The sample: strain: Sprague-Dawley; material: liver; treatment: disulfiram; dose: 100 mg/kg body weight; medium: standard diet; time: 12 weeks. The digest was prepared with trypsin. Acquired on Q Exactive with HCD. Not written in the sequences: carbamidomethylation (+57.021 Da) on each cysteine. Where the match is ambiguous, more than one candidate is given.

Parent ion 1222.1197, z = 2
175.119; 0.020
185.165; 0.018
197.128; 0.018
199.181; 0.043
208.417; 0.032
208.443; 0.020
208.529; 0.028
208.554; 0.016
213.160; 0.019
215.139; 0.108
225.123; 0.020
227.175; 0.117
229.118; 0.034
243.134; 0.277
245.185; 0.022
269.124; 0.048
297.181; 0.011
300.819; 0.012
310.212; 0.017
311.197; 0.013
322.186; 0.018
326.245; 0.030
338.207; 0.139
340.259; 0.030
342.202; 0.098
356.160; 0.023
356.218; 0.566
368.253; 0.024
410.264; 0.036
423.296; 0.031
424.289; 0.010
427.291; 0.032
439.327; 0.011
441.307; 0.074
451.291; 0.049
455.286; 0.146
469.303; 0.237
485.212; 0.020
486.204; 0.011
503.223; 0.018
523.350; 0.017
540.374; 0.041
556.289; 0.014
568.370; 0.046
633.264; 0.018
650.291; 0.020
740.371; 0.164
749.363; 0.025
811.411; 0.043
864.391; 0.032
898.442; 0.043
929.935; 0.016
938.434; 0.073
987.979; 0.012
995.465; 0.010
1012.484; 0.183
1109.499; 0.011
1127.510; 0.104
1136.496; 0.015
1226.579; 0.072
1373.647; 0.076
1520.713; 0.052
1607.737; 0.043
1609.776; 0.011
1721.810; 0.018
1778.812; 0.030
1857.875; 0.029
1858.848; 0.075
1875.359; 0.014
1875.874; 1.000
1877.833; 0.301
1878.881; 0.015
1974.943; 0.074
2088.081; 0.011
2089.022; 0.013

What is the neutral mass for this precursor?
Result 2442.225 Da; calc: (m/z − 1.00728) × 2.

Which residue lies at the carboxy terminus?
Residue: arginine (R).

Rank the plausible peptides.
EILLVPGNSFFVDNSAPSSFFR
How sure: very high

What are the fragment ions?
1875.87  y17
356.22  b3
243.13  b2
469.30  b4
1012.48  y9
740.37  y6
338.21  b3-H2O
227.18  int. IL
215.14  a2
1127.51  y10
1373.65  y12
1858.85  y17-NH3
441.31  a4
938.43  y17++
1226.58  y11
1520.71  y13
451.29  b4-H2O
269.12  int. PGN
568.37  b5
1607.74  y14
811.41  y7
898.44  y8
199.18  int. IL-CO
540.37  a5
423.30  int. LLVP
326.25  int. LLV
1778.81  y16
340.26  int. ILL
225.12  b2-H2O
175.12  y1
650.29  int. PGNSFF
213.16  int. LV
503.22  int. PGNSF
185.17  int. LV-CO
197.13  int. VP
322.19  y2
310.21  int. LVP
556.29  y4
987.98  y18++
439.33  int. ILLV
1109.50  y10-H2O
995.47  y9-NH3

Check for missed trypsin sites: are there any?
No missed sites.